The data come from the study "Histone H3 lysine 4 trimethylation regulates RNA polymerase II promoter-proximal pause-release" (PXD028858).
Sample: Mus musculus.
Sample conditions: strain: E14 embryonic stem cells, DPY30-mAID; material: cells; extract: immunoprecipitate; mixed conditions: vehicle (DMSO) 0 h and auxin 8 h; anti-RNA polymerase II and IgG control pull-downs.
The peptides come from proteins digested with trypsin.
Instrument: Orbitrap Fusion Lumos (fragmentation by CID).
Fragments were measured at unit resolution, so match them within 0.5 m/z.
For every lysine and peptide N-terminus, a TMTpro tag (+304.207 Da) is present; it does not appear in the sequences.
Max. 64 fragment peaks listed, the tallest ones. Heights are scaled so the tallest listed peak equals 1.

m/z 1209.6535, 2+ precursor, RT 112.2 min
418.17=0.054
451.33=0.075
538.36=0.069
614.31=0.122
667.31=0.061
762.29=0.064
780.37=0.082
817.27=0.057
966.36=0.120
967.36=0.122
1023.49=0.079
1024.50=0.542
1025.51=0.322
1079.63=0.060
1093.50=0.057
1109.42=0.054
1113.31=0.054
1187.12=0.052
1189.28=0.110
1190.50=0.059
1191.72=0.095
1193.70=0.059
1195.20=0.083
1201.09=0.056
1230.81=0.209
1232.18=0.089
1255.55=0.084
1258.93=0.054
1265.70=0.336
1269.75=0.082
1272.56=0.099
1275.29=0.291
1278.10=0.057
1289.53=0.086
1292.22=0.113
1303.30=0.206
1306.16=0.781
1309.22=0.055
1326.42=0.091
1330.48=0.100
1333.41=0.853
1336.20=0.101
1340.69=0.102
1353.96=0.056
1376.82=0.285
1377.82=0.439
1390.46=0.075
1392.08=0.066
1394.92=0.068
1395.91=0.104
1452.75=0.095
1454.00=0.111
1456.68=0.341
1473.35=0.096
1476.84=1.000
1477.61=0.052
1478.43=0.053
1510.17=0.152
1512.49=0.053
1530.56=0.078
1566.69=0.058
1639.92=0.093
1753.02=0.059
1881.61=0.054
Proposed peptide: LSGEAFDW[+15.9949]LLGEIESK
Assignment confidence: 70%
Precursor neutral mass: 2417.292 Da
Ions assigned: 451.33: y1, 538.36: y2, 667.31: y3, 780.37: y4, 1024.50: b7, 1025.51: b7 iso1, 1079.63: y7, 1376.82: y9-H2O, 1377.82: y9-NH3, 1394.92: y9, 1452.75: b10, 1510.17: y10 or b11, 1639.92: y11-NH3